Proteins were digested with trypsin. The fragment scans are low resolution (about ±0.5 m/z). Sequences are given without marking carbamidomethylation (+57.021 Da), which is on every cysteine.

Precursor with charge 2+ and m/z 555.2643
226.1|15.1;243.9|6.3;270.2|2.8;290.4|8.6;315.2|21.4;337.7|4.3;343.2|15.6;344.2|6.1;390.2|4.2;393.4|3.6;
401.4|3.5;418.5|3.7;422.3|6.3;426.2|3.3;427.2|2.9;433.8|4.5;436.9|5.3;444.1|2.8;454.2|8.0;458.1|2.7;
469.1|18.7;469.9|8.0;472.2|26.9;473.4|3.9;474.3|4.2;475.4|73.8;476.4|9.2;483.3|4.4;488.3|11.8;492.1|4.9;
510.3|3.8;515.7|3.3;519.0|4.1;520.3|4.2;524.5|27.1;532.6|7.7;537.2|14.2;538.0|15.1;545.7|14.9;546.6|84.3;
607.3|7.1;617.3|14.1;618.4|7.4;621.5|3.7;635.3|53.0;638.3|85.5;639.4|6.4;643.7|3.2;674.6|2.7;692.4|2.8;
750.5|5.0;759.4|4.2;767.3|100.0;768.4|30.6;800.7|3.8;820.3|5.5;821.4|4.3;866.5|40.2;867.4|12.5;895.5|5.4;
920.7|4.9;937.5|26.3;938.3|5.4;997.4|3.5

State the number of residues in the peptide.
It has 10 residues.

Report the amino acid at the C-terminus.
It is arginine (R).

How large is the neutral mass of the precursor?
The calculation (m/z − 1.00728) × 2 returns 1108.514 Da.

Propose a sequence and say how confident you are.
ATAVEYGQDR (0.99)

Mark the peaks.
- 226.1: b3-18
- 290.4: y2
- 315.2: a4
- 343.2: b4
- 454.2: b5-18
- 458.1: y4-17
- 469.1: y8^2+
- 472.2: b5
- 475.4: y4
- 476.4: y4 isotope
- 546.6: parent-18^2+
- 617.3: b6-18
- 618.4: b6-18 isotope
- 635.3: b6
- 638.3: y5
- 639.4: y5 isotope
- 692.4: b7
- 767.3: y6
- 768.4: y6 isotope
- 820.3: b8
- 866.5: y7
- 867.4: y7 isotope
- 937.5: y8